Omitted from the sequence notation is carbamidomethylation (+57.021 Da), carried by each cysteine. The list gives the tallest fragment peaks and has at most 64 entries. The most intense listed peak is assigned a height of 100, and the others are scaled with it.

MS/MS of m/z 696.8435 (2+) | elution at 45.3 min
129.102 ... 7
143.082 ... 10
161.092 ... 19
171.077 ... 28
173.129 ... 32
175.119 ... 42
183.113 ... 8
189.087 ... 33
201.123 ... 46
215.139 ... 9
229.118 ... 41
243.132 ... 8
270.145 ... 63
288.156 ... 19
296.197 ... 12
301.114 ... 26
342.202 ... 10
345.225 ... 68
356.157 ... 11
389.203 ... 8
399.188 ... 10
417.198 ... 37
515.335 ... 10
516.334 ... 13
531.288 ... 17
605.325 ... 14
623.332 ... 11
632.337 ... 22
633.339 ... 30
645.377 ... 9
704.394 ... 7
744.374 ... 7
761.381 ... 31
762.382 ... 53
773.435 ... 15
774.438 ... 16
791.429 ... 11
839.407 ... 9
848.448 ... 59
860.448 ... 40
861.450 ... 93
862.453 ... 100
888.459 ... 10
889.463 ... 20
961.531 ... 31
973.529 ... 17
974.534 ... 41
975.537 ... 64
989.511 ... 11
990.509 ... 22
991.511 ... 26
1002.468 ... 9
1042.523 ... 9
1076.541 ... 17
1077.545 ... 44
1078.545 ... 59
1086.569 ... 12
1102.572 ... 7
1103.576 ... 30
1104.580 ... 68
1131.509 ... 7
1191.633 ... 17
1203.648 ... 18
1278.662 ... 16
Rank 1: ADNMIGSVTSIER, 0.90
Chemical formula: C56H97N17O22S
Calculated monoisotopic mass: 1391.6715 Da
Share of listed intensity explained: 11%
Cleavages seen: 7 of 12
Measured neutral mass: 1391.672 Da
Residues the ladder does not order: A1-N3, T9-E12
Explained peaks:
129.102 ... 7 ?
143.082 ... 10 ?
161.092 ... 19 ?
171.077 ... 28 ?
173.129 ... 32 ?
175.119 ... 42 y1
183.113 ... 8 ?
189.087 ... 33 ?
201.123 ... 46 ?
215.139 ... 9 ?
229.118 ... 41 ?
243.132 ... 8 ?
270.145 ... 63 ?
288.156 ... 19 ?
296.197 ... 12 ?
301.114 ... 26 b3
342.202 ... 10 ?
345.225 ... 68 ?
356.157 ... 11 ?
389.203 ... 8 ?
399.188 ... 10 ?
417.198 ... 37 ?
515.335 ... 10 ?
516.334 ... 13 ?
531.288 ... 17 ?
605.325 ... 14 y5
623.332 ... 11 ?
632.337 ... 22 ?
633.339 ... 30 ?
645.377 ... 9 ?
704.394 ... 7 y6
744.374 ... 7 ?
761.381 ... 31 ?
762.382 ... 53 ?
773.435 ... 15 ?
774.438 ... 16 ?
791.429 ... 11 y7
839.407 ... 9 ?
848.448 ... 59 y8
860.448 ... 40 ?
861.450 ... 93 ?
862.453 ... 100 ?
888.459 ... 10 ?
889.463 ... 20 ?
961.531 ... 31 y9
973.529 ... 17 ?
974.534 ... 41 ?
975.537 ... 64 ?
989.511 ... 11 ?
990.509 ... 22 ?
991.511 ... 26 ?
1002.468 ... 9 ?
1042.523 ... 9 ?
1076.541 ... 17 ?
1077.545 ... 44 ?
1078.545 ... 59 ?
1086.569 ... 12 ?
1102.572 ... 7 ?
1103.576 ... 30 ?
1104.580 ... 68 ?
1131.509 ... 7 ?
1191.633 ... 17 ?
1203.648 ... 18 ?
1278.662 ... 16 ?

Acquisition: The enzyme used for digestion was trypsin. The fragmentation method was HCD, and the measurements were made on Orbitrap Exploris 480.